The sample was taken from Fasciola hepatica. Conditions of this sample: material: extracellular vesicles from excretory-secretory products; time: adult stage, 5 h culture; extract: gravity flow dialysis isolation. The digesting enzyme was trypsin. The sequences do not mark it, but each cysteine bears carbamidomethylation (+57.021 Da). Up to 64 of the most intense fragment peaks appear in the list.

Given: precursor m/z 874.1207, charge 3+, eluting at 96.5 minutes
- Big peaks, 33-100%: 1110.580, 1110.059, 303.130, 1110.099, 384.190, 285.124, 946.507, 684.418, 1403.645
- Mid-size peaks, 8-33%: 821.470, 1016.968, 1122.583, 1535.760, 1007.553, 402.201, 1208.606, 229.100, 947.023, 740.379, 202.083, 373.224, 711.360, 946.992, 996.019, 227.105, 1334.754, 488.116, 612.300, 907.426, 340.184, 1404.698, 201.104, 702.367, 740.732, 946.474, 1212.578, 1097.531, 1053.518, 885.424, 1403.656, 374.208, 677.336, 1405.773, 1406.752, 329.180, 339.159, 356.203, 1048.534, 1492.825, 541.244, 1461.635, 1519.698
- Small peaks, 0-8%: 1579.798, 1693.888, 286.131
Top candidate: SNTVPMVPTNSSALVDSVHPTITPR
Confidence: 0.99
Not ruled out: none in contention
Modified residues: none; Theoretical neutral mass: 2619.3327 Da; Matched intensity: 44%; Backbone bonds with an ion: 13 of 24; Organism: Fasciola hepatica; Order not shown by the fragments: S1-N2, P5-M6, P8-T9, N10-S11, L14-V15, S17-V18, H19-I22, T23-R25
Fragment ions:
1110.059	y21 2+
303.130	b3
384.190	b4-H2O
285.124	b3-H2O
946.507	y18 2+
821.470	y7
1122.583	y10
1007.553	y9
402.201	b4
229.100	PM internal
202.083	b2
373.224	y3
711.360	b7-H2O
996.019	y19 2+
1334.754	y12
1405.773	y13
1492.825	y14
1693.888	y16